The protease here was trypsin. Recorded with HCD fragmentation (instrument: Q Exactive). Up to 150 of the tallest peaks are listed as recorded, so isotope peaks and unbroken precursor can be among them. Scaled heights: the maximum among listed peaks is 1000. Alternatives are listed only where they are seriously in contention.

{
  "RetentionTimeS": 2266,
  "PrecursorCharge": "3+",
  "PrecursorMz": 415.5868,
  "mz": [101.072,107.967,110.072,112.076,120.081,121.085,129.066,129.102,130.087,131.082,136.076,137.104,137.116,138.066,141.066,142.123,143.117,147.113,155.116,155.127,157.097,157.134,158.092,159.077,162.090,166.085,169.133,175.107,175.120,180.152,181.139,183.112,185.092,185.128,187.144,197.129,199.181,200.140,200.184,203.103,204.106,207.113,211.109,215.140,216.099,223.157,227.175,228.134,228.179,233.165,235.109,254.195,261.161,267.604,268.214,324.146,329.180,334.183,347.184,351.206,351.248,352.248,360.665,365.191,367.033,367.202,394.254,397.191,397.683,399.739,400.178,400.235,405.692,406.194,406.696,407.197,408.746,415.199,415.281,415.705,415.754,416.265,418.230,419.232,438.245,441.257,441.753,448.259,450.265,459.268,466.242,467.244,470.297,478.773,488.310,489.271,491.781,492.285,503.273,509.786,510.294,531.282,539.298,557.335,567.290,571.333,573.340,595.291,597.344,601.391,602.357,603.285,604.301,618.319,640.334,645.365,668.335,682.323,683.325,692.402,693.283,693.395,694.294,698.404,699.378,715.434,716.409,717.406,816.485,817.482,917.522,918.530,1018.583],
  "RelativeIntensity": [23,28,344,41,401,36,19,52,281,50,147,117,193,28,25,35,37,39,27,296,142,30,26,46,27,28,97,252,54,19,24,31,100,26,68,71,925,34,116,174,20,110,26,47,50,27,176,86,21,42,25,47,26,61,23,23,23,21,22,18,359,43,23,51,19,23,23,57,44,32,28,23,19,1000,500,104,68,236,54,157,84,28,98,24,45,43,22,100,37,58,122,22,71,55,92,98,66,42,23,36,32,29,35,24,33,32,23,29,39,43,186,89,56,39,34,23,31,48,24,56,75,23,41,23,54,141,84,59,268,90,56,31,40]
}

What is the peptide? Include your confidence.
IITTTNLHPVK(+8) (confidence 0.99)

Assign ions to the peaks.
y1: 155.13
y2: 254.20
y3: 351.25
y4: 488.31
y5: 601.39
y6: 715.43
y7: 816.49
y7++: 408.75
y8: 917.52
y8++: 459.27
y9: 1018.58
y9++: 509.79
b2: 227.18
y1-H2O: 137.12
y4-H2O: 470.30
y6-NH3: 698.40
y7-H2O++: 399.74
y7-NH3++: 400.24
y8-H2O++: 450.27
y10-H2O++: 557.34
a2: 199.18
internal TNL: 329.18
internal NLH: 365.19
internal TNLH: 466.24
Imm-H: 110.07
a2 isotope: 200.18
b2 isotope: 228.18
y3 isotope: 352.25
internal TNLH isotope: 467.24
y7 isotope: 817.48
y8 isotope: 918.53

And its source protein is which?
Ankyrin repeat and MYND domain-containing protein 2 (ANKMY2, Q8IV38), residues 167 to 177.

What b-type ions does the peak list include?
b2.